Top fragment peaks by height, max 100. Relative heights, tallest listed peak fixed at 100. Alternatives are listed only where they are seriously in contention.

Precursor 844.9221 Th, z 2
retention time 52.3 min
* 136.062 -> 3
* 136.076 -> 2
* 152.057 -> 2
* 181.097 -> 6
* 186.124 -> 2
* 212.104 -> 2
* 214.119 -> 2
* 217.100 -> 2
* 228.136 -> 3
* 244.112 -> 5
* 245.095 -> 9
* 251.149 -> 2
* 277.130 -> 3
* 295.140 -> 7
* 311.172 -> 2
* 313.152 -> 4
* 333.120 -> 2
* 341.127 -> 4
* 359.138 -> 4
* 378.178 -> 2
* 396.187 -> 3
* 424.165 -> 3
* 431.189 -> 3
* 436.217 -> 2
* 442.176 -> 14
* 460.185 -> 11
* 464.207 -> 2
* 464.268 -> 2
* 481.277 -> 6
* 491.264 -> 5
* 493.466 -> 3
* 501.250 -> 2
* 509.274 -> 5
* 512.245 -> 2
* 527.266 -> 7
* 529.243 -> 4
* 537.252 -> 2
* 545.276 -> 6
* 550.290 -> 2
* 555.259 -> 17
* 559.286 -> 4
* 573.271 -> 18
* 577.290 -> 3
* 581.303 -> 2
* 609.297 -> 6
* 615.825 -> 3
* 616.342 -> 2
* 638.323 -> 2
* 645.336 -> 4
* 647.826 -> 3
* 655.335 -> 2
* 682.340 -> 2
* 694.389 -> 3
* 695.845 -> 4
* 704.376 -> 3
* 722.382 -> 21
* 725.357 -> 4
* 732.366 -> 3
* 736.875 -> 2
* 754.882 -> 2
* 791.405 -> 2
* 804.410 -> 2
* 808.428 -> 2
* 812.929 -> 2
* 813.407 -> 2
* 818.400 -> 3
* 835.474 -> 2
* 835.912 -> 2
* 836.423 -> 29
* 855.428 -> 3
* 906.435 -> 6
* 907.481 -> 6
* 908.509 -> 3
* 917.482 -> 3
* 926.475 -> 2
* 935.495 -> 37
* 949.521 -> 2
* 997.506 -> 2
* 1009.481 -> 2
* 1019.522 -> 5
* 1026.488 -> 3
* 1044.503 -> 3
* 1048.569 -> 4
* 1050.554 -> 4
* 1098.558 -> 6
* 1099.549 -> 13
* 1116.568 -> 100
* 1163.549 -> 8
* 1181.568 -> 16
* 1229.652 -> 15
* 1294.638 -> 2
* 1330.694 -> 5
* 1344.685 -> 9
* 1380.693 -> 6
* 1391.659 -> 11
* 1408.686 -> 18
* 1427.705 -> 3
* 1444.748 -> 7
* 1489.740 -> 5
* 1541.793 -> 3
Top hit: M[Oxidation]PNTLPLSSSHLNVY
Confidence: 0.99
Modifications: oxidation on M1
Theoretical neutral mass: 1687.8240 Da
Precursor mass error: +3.4 ppm
Explained intensity: 63%
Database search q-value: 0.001
Taxon: Homo sapiens
Order not fixed by the main ion series: V14-Y15
Peaks accounted for: 645.336 y5+, 732.366 y6+ +S, 906.435 y8+ +SS, 1019.522 y9+ +L, 1116.568 y10+ +P, 1229.652 y11+ +L, 1330.694 y12+ +T, 1444.748 y13+ +N, 1541.793 y14+ +P, 245.095 b2+ +M[Oxidation]P, 359.138 b3+ +N, 460.185 b4+ +T, 573.271 b5+ +L, 1044.503 b10+, 1181.568 b11+ +H, 1294.638 b12+ +L, 647.826 b12++, 1408.686 b13+ +N, 501.250 y9-H2O++, 1098.558 y10-H2O+, 1099.549 y10-NH3+, 1427.705 y13-NH3+, 181.097 b2-CH4SO+, 295.140 b3-CH4SO+, 341.127 b3-H2O+, 396.187 b4-CH4SO+, 442.176 b4-H2O+, 509.274 b5-CH4SO+, 555.259 b5-H2O+, 1026.488 b10-H2O+, 1163.549 b11-H2O+, 1344.685 b13-CH4SO+, 1391.659 b13-NH3+, 695.845 b13-H2O++, 1489.740 b14-H2O+, 217.100 a2+, 545.276 a5+, 1380.693 a13+, 835.912 parent-H2O++, 186.124 internal NV-CO, 212.104 internal PN, 214.119 internal NV, 228.136 internal LN, 251.149 internal HL, 313.152 internal PNT, 609.297 internal PLSSSH, 136.076 Imm-Y

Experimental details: The sample analysed here came from Homo sapiens. Sample details: strain: C1R.B*35:01; material: B-lymphoblastoid cells; genotype: transfected with HLA-B*35:01; treatment: uninfected; extract: HLA class I peptides immunopurified with W6/32 antibody; fraction: pool 4. No protease was added before measurement. The data come from Q Exactive.